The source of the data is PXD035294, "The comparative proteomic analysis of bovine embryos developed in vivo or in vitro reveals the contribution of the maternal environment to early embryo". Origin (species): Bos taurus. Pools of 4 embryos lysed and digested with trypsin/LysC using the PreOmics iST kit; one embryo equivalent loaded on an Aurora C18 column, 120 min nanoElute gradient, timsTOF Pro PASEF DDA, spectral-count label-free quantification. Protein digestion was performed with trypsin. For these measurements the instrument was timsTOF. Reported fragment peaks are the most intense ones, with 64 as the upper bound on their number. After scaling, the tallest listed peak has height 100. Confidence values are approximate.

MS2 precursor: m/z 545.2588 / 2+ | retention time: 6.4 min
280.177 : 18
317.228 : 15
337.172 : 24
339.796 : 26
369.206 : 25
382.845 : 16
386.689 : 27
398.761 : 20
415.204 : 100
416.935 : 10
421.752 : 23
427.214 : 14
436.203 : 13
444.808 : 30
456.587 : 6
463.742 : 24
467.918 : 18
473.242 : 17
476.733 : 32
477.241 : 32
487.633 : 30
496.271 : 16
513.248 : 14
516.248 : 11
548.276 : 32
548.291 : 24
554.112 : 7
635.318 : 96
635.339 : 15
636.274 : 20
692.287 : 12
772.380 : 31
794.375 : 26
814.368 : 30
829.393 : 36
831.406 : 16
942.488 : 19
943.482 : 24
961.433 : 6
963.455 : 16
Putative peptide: M[Oxidation]LGHSAC[Carbamidomethyl]GLK
Confidence: 0.99
Calculated monoisotopic mass: 1088.5107 Da; Error: -7.0 ppm; Intensity explained: 38%; Bonds covered: 6 of 9; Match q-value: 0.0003; Protein match: NLR family pyrin domain containing 13 (NLRP13, G3MYV6); Neutral mass: 1088.503 Da; Order not fixed by the main ion series: C7-K10
Explained peaks: 386.69 = y7++; 415.20 = y8++; 477.24 = y4; 548.29 = y5; 635.32 = y6; 772.38 = y7; 829.39 = y8; 942.49 = y9